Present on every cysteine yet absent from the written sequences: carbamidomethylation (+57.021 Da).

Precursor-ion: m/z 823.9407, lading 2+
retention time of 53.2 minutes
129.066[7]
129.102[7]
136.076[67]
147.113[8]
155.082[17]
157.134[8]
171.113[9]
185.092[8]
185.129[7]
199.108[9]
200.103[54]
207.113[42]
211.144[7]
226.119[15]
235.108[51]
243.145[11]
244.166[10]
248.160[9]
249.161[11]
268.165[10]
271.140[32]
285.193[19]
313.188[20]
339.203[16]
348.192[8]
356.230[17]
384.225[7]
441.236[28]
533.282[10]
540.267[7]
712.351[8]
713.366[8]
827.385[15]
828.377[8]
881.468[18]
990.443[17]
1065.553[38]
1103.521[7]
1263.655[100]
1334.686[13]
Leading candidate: GAALAPTPSPAACPLPR [fairly confident]
Molecular formula: C72H119N21O21S
Calculated mass: 1645.8610 Da
Error: +3.5 ppm
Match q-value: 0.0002
Source protein: Phosphoinositide phospholipase C (PLCL2, A0ABI7YRZ5)
Residues: 86-102
Protein's organism: Felis catus
Peak identities: 881.468 -> y8; 441.236 -> y8^2; 1065.553 -> y10; 533.282 -> y10^2; 1263.655 -> y12; 1334.686 -> y13; 129.066 -> b2; 200.103 -> b3; 313.188 -> b4; 384.225 -> b5; 285.193 -> a4; 356.230 -> a5

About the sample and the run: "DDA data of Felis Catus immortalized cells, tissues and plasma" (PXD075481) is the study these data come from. Taxonomy: Felis catus. Tissue homogenized in 8 M urea, reduced (TCEP), alkylated (iodoacetamide), trypsin digested, C18 cleaned; nanoLC DDA on Q Exactive HF, mostly 4 h gradients, three replicate runs per tissue. Sample details: material: brain tissue; health: healthy. Protease for the digest: trypsin. For these measurements the instrument was Q Exactive HF and fragmentation was done by HCD.